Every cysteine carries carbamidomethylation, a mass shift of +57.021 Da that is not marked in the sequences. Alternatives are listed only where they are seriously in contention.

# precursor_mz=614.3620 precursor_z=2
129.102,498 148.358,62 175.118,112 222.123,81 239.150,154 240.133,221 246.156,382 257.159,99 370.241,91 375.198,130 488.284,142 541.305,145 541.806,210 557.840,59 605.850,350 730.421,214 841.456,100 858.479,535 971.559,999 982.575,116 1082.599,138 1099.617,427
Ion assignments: {"175.118": "y1", "239.150": "b2-H2O", "240.133": "b2-NH3", "246.156": "y2", "257.159": "b2", "370.241": "b3", "375.198": "y3", "488.284": "y4", "541.305": "y8-H2O^2", "541.806": "y8-NH3^2", "605.850": "precursor-NH3^2", "730.421": "y5", "841.456": "y6-NH3", "858.479": "y6", "971.559": "y7", "982.575": "b7", "1082.599": "y8-NH3", "1099.617": "y8"}
Call: KQIQK[GG]LEAR
Est. probability: 50%
Also possible: KQLQK[GG]LEAR - 50%
Measured neutral mass: 1226.709 Da

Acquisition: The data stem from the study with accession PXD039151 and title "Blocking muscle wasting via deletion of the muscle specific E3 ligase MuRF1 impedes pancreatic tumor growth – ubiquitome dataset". The specimen is from Mus musculus. Tibialis anterior muscles pooled per group (3-6 mice), proteins extracted and trypsin digested, diGly (K-ε-GG) peptides enriched with the PTMScan Ubiquitin Remnant Motif kit, LC-MS/MS on Orbitrap Fusion Lumos. Sample details: material: tibialis anterior muscle (pooled); extract: diGly (K-ε-GG) ubiquitin remnant peptide enrichment. Proteolytic enzyme: trypsin. Which instrument and fragmentation? Orbitrap Fusion Lumos and HCD.